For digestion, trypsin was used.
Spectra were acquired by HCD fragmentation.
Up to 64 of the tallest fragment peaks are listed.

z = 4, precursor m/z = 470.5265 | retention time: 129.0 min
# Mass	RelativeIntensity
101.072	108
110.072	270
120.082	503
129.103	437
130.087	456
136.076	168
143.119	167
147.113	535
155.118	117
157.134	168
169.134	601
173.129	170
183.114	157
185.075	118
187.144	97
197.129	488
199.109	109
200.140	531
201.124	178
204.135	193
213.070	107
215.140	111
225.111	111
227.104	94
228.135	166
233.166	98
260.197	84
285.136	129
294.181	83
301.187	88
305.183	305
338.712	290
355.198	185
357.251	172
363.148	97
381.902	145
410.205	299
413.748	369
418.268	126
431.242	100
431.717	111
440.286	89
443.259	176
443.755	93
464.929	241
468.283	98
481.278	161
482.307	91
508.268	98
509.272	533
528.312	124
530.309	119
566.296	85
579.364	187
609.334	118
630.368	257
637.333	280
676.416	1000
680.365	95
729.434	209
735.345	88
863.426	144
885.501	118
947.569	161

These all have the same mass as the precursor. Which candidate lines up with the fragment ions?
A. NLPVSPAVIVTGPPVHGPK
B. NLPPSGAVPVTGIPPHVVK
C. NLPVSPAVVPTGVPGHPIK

Final answer: B, NLPPSGAVPVTGIPPHVVK. Totals of matched b and y ions: 3 for A, 13 for B and 4 for C.

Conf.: almost certain
Annotation:
imm. H 110.072
y1-H2O+ 129.103
y1-NH3+ 130.087
y1+ 147.113
y3++ 173.129
a2+ 200.140
b2+ 228.135
y6++ 338.712
internal PVTG 355.198
y11+++ 381.902
internal PPSGA 410.205
y17++++ 413.748
internal PPHV 431.242
internal PVTGI 468.283
a5+ 481.278
y4+ 482.307
b5+ 509.272
internal PPHVV 530.309
b6+ 566.296
y5+ 579.364
a7+ 609.334
b7+ 637.333
y6+ 676.416
y15++ 729.434
y9+ 947.569